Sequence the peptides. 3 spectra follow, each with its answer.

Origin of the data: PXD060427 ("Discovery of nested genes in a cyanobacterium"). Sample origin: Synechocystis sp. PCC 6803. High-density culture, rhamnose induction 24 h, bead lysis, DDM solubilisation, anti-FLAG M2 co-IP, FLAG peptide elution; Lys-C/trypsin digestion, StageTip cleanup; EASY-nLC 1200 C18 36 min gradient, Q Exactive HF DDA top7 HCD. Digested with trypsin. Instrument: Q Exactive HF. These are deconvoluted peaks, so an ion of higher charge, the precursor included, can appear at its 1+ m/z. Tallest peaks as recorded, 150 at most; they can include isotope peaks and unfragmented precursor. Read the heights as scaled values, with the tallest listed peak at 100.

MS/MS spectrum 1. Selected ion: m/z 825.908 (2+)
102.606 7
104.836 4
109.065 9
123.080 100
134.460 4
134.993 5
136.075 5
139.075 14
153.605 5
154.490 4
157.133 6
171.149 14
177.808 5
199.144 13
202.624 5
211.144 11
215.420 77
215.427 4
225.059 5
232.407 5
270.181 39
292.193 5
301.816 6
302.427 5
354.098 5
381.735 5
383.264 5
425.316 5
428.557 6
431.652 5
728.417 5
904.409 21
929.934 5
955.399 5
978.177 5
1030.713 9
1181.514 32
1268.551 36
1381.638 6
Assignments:
- b3, 270.181
- y12, 1268.551
- y11, 1181.514
- y8, 904.409
- a2, 171.149
- b2, 199.144
- y13, 1381.638
- imm(Y), 136.075
- b4, 383.264
Candidate: VVALSGGYSQAEANER
Reliability: 0.90
Mods: none
Calculated mass: 1649.8009 Da
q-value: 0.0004
Precursor neutral mass: 1649.801 Da

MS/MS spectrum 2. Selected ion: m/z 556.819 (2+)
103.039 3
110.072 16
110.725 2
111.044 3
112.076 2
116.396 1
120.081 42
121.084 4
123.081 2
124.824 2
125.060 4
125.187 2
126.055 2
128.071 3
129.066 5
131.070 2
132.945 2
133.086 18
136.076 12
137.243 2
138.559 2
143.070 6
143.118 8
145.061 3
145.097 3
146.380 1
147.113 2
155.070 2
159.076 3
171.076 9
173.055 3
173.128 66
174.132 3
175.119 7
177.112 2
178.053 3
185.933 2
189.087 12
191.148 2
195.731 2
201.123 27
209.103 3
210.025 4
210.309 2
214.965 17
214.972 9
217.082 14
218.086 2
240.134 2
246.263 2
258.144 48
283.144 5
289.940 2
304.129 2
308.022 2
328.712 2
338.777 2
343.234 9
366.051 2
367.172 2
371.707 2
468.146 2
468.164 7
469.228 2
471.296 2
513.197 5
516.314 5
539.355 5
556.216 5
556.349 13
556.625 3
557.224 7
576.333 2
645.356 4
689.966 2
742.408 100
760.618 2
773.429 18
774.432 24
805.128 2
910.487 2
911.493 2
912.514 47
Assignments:
- y6, 742.408
- a2, 173.128
- b3, 258.144
- y8, 912.514
- b2, 201.123
- y1, 175.119
- y4, 516.314
- y5, 645.356
- a2 M+1, 174.132
- y6++, 371.707
- b3-H2O, 240.134
- internal LPEE, 469.228
Candidate: SIGLPEEIVR
Reliability: 0.99
Mods: none
Calculated mass: 1111.6237 Da
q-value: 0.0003
Precursor neutral mass: 1111.623 Da

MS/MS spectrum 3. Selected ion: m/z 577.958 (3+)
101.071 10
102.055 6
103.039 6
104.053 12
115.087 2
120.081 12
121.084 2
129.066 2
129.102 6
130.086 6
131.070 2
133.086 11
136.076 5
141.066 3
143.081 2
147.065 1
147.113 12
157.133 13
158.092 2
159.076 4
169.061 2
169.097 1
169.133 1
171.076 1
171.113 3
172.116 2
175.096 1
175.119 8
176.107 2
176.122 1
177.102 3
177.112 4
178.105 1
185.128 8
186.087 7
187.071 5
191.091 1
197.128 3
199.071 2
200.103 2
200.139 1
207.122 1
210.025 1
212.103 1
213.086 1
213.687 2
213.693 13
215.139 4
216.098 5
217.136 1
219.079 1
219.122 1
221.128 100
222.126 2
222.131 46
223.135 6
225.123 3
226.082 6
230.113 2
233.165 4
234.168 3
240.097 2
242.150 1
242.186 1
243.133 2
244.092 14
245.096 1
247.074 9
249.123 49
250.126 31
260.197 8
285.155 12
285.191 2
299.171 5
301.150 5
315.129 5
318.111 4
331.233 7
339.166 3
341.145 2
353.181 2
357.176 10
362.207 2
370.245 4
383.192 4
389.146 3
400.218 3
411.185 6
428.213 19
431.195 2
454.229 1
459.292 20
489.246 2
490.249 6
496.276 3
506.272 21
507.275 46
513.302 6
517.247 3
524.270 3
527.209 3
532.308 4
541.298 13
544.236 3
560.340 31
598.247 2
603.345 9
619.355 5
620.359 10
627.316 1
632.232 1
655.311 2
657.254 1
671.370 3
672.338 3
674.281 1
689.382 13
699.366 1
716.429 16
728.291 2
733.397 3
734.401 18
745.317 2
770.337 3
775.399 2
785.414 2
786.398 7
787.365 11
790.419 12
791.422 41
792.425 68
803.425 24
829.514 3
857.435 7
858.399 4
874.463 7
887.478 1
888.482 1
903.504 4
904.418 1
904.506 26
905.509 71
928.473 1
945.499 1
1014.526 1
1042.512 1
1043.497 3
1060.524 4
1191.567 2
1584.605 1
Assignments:
- y6, 560.340
- y8, 803.425
- y5, 459.292
- b4, 428.213
- y7, 689.382
- a2, 157.133
- b5, 541.298
- imm(M), 104.053
- y1, 147.113
- b7, 787.365
- internal NEI, 357.176
- y2, 260.197
- b2, 185.128
- y8-NH3, 786.398
- y9, 874.463
- y9-NH3, 857.435
- y3, 331.233
- b4-NH3, 411.185
- imm(E), 102.055
- y1-H2O, 129.102
- y1-NH3, 130.086
- a5, 513.302
- internal TGAA, 301.150
- internal ANE, 315.129
- b3, 299.171
- internal MDA, 318.111
- b8, 858.399
- y11, 1060.524
- y7-H2O, 671.370
- b7-NH3, 770.337
- a4, 400.218
- b5-NH3, 524.270
- b6, 672.338
- internal NEI-H2O, 339.166
- internal MDAA, 389.146
- internal GAA, 200.103
- internal TGA, 230.113
- y12, 1191.567
- y8-H2O, 785.414
- internal IMDA, 431.195
- b6-NH3, 655.311
- y2-H2O, 242.186
- y10, 945.499
- y10-NH3, 928.473
- internal TGA-H2O, 212.103
- y11-H2O, 1042.512
Candidate: LANEIMDAANETGAAIK
Reliability: 0.99
Mods: none
Calculated mass: 1730.8509 Da
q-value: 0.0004
Precursor neutral mass: 1730.852 Da